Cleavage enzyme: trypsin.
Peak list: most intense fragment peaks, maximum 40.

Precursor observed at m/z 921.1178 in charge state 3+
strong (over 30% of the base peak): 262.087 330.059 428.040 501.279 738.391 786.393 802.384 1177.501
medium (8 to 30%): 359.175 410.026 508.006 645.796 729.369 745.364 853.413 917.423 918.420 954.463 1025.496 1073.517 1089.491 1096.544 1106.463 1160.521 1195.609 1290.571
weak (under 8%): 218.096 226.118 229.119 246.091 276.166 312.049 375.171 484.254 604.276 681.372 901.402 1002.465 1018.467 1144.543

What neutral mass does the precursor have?
That works out to 2760.332 Da: (m/z − 1.00728) × 3.

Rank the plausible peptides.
{"NM[Oxidation]ITGAAQMDGAILVVAATDGPM[Oxidation]PQTR": "90%", "NMITGAAQM[Oxidation]DGAILVVAATDGPM[Oxidation]PQTR": "5%"}
Too few site-determining ions to place the modification firmly.

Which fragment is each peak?
738.391 [y7-CH4SO] | 802.384 [y7] | 1177.501 [b12] | 501.279 [y4] | 262.087 [b2] | 1195.609 [y12-CH4SO] | 1106.463 [b11] | 1096.544 [y11-CH4SO] | 1025.496 [y10-CH4SO] | 954.463 [y9-CH4SO] | 1089.491 [y10] | 918.420 [y8 13C] | 853.413 [y8-CH4SO] | 917.423 [y8] | 745.364 [y6] | 1160.521 [y11] | 1290.571 [b13] | 276.166 [y2] | 604.276 [b6] | 375.171 [b3] | 226.118 [internal PQ] | 1018.467 [y9] | 681.372 [y6-CH4SO] | 484.254 [y4-NH3]

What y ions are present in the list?
y2, y4, y6, y7, y8, y9, y10 and y11.

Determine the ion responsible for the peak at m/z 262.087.
The ion at m/z 262.087 is b2, corresponding to the first 2 residues (NM), charge 1+.

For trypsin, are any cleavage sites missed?
Count: 0.

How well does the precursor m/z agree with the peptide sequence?
The error is +2.6 ppm relative to the theoretical m/z of 921.1154.